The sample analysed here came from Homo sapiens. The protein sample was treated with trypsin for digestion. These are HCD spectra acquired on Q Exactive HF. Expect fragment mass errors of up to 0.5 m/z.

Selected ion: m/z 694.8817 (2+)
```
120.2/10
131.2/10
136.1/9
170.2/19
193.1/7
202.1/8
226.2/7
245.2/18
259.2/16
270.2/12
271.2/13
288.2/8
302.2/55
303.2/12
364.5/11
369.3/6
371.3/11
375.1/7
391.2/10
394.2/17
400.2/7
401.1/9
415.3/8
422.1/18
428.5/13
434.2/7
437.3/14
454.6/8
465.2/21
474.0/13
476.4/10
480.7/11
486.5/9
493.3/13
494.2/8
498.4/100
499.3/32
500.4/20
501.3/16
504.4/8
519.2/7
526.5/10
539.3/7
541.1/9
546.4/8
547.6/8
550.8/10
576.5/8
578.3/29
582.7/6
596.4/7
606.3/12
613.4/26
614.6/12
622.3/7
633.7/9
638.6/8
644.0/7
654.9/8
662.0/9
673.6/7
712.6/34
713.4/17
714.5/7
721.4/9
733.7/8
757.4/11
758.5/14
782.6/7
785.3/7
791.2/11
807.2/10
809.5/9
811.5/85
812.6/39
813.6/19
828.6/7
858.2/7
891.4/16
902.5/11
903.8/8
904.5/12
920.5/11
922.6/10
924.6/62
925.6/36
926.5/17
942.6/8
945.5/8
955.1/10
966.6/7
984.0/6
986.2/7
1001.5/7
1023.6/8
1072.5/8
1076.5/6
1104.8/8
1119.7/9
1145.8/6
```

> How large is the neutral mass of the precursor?
First m/z − 1.00728, then × 2: 1387.749 Da.

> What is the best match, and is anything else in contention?
(carb)-SGGGYIVVDPILR, 90%

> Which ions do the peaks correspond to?
131.2 b(1); 136.1 immonium Y; 170.2 b(2)-H2O; 245.2 b(3); 270.2 y(2)-H2O; 271.2 y(2)-NH3; 288.2 y(2); 302.2 b(4); 437.3 a(5); 465.2 b(5); 498.4 y(4); 499.3 y(4) isotope; 578.3 b(6); 596.4 y(5)-NH3; 613.4 y(5); 614.6 y(5) isotope; 712.6 y(6); 713.4 y(6) isotope; 811.5 y(7); 812.6 y(7) isotope; 891.4 b(9); 924.6 y(8); 925.6 y(8) isotope